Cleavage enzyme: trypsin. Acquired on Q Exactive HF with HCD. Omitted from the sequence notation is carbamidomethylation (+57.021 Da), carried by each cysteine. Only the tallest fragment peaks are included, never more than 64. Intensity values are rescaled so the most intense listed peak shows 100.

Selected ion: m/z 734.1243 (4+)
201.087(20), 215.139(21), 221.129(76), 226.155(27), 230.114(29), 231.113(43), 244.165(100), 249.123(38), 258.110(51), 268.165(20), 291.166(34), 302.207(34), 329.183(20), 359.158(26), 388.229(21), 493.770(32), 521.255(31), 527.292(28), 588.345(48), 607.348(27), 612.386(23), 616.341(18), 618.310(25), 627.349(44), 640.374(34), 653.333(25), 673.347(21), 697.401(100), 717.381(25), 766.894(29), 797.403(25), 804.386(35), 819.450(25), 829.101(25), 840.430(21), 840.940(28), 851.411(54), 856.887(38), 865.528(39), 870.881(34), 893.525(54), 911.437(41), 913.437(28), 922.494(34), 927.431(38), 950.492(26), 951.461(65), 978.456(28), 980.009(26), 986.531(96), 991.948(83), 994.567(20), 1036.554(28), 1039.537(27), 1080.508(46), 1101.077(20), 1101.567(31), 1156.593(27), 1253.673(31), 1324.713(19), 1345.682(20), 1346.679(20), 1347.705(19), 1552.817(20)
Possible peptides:
1. FTAEGVQEIDYKDIATLKNYITESGK - 0.99
Formula: C131H205N31O45 | Monoisotopic mass: 2932.4706 Da | Error: -0.8 ppm | Bonds covered: 14 of 25 | Precursor neutral mass: 2932.468 Da
Peak annotations: 221.129 a2, 231.113 b2-H2O, 249.123 b2, 258.110 internal AEG, 291.166 y3, 359.158 internal TAEG, 521.255 y5, 627.349 y11^2+, 797.403 y7, 829.101 y22^3+, 911.437 y8, 922.494 y16^2+, 980.009 y17^2+, 1036.554 y18^2+, 1039.537 y9, 1101.077 y19^2+, 1156.593 y20-NH3^2+, 1253.673 y11, 1324.713 y12, 1552.817 y14